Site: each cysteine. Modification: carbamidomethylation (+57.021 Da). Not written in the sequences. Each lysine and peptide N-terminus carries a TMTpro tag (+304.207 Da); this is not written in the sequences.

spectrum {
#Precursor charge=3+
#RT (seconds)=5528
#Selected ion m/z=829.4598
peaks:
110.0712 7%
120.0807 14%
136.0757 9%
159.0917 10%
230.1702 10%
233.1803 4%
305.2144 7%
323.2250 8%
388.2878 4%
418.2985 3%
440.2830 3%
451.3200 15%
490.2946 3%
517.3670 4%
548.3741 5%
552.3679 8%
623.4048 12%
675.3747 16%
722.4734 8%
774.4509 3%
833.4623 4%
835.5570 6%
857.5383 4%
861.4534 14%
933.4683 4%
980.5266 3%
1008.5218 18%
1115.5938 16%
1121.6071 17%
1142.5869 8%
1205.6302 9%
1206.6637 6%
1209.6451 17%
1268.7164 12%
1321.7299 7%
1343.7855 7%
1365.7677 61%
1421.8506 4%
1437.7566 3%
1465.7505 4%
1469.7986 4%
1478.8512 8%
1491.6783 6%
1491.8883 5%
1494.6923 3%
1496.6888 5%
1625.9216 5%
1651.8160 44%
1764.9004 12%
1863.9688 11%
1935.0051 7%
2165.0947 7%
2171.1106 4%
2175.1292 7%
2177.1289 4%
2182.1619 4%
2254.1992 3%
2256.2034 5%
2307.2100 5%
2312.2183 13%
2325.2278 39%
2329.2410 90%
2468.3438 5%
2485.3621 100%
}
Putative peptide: GQNAWFLPPQADIVATK, carrying a sodium ion in place of a proton (+21.982 Da) at an undetermined site (prob. 0.90)
Source protein: Amino acid transporter heavy chain SLC3A2 (Slc3a2, Q794F9)
Organism: Rattus norvegicus
Precursor neutral mass: 2485.358 Da
Peak annotations:
- y1, 451.3200
- y2, 552.3679
- y3, 623.4048
- y4, 722.4734
- y5, 835.5570
- y9, 1268.7164
- y10, 1365.7677
- y11, 1478.8512
- y12, 1625.9216
- b2, 490.2946
- b4, 675.3747
- b5, 861.4534
- b6, 1008.5218
- b7, 1121.6071
- b12, 1651.8160
- b13, 1764.9004
- b14, 1863.9688
- b15, 1935.0051
- a5, 833.4623
- a6, 980.5266
- Imm-F, 120.0807
- Imm-W, 159.0917
- intact tag, 305.2144

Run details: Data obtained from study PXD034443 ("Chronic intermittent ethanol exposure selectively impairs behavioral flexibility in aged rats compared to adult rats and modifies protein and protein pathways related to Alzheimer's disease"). This one is from Rattus norvegicus. Sample conditions: material: hippocampus; time: young adult (8 weeks old at start); tmt mix: ethanol gavage and water gavage rats; fraction: 12. The protein sample was treated with trypsin for digestion. Source instrument: Q Exactive HF.